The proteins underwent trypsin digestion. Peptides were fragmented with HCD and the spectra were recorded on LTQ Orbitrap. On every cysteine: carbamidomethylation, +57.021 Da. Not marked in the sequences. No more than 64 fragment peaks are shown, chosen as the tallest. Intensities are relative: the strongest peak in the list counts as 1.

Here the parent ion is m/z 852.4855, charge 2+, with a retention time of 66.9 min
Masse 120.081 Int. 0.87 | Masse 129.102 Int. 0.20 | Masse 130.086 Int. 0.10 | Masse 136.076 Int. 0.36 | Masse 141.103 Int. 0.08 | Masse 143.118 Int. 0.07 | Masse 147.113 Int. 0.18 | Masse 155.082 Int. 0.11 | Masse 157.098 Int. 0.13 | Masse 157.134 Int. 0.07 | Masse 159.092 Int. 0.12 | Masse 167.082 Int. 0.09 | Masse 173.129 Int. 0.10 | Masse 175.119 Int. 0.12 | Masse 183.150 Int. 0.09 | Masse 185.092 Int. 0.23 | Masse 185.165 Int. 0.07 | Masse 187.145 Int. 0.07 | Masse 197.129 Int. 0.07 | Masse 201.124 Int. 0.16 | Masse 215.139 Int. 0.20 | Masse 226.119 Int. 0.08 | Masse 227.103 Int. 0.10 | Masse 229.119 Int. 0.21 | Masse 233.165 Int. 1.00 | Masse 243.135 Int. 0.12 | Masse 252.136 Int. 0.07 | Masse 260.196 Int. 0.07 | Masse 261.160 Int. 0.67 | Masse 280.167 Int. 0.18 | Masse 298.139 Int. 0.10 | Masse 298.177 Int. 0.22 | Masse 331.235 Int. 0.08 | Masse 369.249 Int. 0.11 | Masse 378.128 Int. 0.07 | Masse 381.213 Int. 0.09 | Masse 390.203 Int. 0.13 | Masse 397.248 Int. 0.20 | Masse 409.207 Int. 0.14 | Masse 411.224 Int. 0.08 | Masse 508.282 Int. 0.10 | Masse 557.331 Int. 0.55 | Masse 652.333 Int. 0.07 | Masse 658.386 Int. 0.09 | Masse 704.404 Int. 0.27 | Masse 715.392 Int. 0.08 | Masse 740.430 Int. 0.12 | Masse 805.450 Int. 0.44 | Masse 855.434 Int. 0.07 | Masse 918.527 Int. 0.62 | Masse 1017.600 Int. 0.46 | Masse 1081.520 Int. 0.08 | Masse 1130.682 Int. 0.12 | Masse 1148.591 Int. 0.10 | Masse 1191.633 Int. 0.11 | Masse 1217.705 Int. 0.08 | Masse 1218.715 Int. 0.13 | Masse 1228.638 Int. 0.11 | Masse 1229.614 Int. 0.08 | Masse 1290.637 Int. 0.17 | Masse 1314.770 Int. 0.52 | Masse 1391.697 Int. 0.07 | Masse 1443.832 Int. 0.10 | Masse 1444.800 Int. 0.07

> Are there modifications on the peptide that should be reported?
No reportable modification.

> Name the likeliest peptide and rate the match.
FLEPSLVLTFPEAIK
Confidence in the match: near certain, 99%

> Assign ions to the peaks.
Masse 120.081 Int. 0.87 [imm F] | Masse 129.102 Int. 0.20 [y1-18] | Masse 130.086 Int. 0.10 [y1-17] | Masse 136.076 Int. 0.36 [n/a] | Masse 141.103 Int. 0.08 [n/a] | Masse 143.118 Int. 0.07 [n/a] | Masse 147.113 Int. 0.18 [y1] | Masse 155.082 Int. 0.11 [n/a] | Masse 157.098 Int. 0.13 [PS-28 internal] | Masse 157.134 Int. 0.07 [n/a] | Masse 159.092 Int. 0.12 [n/a] | Masse 167.082 Int. 0.09 [PS-18 internal] | Masse 173.129 Int. 0.10 [SL-28 internal] | Masse 175.119 Int. 0.12 [n/a] | Masse 183.150 Int. 0.09 [n/a] | Masse 185.092 Int. 0.23 [PS internal] | Masse 185.165 Int. 0.07 [n/a] | Masse 187.145 Int. 0.07 [LT-28 internal] | Masse 197.129 Int. 0.07 [LT-18 internal] | Masse 201.124 Int. 0.16 [SL internal] | Masse 215.139 Int. 0.20 [LT internal] | Masse 226.119 Int. 0.08 [n/a] | Masse 227.103 Int. 0.10 [EP internal] | Masse 229.119 Int. 0.21 [n/a] | Masse 233.165 Int. 1.00 [a2] | Masse 243.135 Int. 0.12 [LE internal] | Masse 252.136 Int. 0.07 [n/a] | Masse 260.196 Int. 0.07 [y2] | Masse 261.160 Int. 0.67 [b2] | Masse 280.167 Int. 0.18 [PSL-18 internal] | Masse 298.139 Int. 0.10 [PEA internal] | Masse 298.177 Int. 0.22 [PSL internal] | Masse 331.235 Int. 0.08 [y3] | Masse 369.249 Int. 0.11 [n/a] | Masse 378.128 Int. 0.07 [n/a] | Masse 381.213 Int. 0.09 [n/a] | Masse 390.203 Int. 0.13 [b3] | Masse 397.248 Int. 0.20 [PSLV internal] | Masse 409.207 Int. 0.14 [n/a] | Masse 411.224 Int. 0.08 [PEAI internal] | Masse 508.282 Int. 0.10 [n/a] | Masse 557.331 Int. 0.55 [y5] | Masse 652.333 Int. 0.07 [n/a] | Masse 658.386 Int. 0.09 [n/a] | Masse 704.404 Int. 0.27 [y6] | Masse 715.392 Int. 0.08 [n/a] | Masse 740.430 Int. 0.12 [n/a] | Masse 805.450 Int. 0.44 [y7] | Masse 855.434 Int. 0.07 [n/a] | Masse 918.527 Int. 0.62 [y8] | Masse 1017.600 Int. 0.46 [y9] | Masse 1081.520 Int. 0.08 [n/a] | Masse 1130.682 Int. 0.12 [y10] | Masse 1148.591 Int. 0.10 [n/a] | Masse 1191.633 Int. 0.11 [n/a] | Masse 1217.705 Int. 0.08 [y11] | Masse 1218.715 Int. 0.13 [n/a] | Masse 1228.638 Int. 0.11 [n/a] | Masse 1229.614 Int. 0.08 [n/a] | Masse 1290.637 Int. 0.17 [n/a] | Masse 1314.770 Int. 0.52 [y12] | Masse 1391.697 Int. 0.07 [n/a] | Masse 1443.832 Int. 0.10 [y13] | Masse 1444.800 Int. 0.07 [n/a]

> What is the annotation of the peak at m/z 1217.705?
That peak, m/z 1217.705, is y11: the last 11 residues (SLVLTFPEAIK), charge 1+.

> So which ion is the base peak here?
That peak, m/z 233.165, is a2: the first 2 residues (FL), charge 1+, minus CO.